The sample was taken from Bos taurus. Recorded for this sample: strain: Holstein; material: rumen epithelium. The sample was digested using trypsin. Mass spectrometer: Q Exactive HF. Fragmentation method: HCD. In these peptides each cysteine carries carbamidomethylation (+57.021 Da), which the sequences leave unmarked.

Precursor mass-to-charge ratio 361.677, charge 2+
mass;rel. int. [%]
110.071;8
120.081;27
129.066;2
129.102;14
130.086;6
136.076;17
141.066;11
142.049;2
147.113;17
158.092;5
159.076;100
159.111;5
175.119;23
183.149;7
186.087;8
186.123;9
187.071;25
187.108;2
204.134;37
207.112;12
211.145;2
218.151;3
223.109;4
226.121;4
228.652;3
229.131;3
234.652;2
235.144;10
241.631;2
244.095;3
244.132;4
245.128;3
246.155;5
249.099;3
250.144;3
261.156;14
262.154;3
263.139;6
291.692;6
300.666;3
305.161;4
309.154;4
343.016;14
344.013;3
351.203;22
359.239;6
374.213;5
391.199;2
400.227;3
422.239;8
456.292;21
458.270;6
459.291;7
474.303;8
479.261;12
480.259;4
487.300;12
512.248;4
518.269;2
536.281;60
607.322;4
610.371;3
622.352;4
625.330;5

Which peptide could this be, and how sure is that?
DAGGAFGK
ID confidence: secure

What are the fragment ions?
147.113	y1
204.134	y2
351.203	y3
422.239	y4
479.261	y5
536.281	y6
607.322	y7
187.071	b2
244.095	b3
129.102	y1-H2O
130.086	y1-NH3
186.123	y2-H2O
187.108	y2-NH3
159.076	a2
129.066	AG internal
186.087	AGG internal
120.081	imm. F

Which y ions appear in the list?
y1, y2, y3, y4, y5, y6 and y7.

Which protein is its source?
ATPase inhibitor, mitochondrial (ATP5IF1, P01096), residues 42 to 49 (not unique: other genes encoding it, 1).

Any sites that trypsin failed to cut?
None.